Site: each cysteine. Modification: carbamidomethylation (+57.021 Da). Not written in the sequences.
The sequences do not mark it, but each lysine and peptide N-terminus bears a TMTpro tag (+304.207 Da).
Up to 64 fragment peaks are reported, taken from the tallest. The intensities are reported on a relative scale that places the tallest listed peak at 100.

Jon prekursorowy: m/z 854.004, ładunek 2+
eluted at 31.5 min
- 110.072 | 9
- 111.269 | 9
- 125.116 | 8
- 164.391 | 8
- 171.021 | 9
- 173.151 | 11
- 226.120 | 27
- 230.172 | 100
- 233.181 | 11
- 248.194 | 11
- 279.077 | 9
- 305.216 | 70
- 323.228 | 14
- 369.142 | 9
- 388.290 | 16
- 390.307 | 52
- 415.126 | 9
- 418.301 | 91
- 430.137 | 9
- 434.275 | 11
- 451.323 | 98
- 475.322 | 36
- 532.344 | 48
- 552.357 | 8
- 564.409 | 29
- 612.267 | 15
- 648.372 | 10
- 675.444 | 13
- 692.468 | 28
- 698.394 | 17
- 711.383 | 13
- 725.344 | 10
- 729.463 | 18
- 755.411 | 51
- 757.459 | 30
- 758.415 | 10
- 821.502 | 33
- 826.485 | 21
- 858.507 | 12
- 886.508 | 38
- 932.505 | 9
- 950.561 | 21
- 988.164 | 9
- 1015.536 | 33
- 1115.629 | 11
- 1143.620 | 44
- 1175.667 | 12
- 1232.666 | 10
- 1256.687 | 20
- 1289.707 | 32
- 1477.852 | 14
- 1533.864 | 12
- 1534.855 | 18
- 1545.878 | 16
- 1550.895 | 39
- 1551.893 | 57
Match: LGGPQEEQIK
Estimated confidence: 99%
Next best: -
Calculated monoisotopic mass: 1705.9860 Da
Backbone bonds with an ion: 8 of 9
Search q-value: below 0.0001
Species: Mus musculus
Measured neutral mass: 1705.993 Da
Labelled peaks: [(451.323, "y1"), (564.409, "y2"), (692.468, "y3"), (821.502, "y4"), (950.561, "y5"), (1175.667, "y7"), (1289.707, "y9"), (418.301, "b1"), (475.322, "b2"), (532.344, "b3"), (757.459, "b5"), (886.508, "b6"), (1015.536, "b7"), (1143.620, "b8"), (1256.687, "b9"), (675.444, "y3-NH3"), (390.307, "a1"), (729.463, "a5"), (858.507, "a6"), (226.120, "PQ internal"), (612.267, "PQEEQ internal"), (305.216, "whole tag")]

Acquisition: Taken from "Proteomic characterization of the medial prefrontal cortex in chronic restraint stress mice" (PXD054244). Origin (species): Mus musculus. Experimental condition: material: medial prefrontal cortex. Proteins were digested with trypsin. Instrument for these spectra: Orbitrap Fusion Lumos.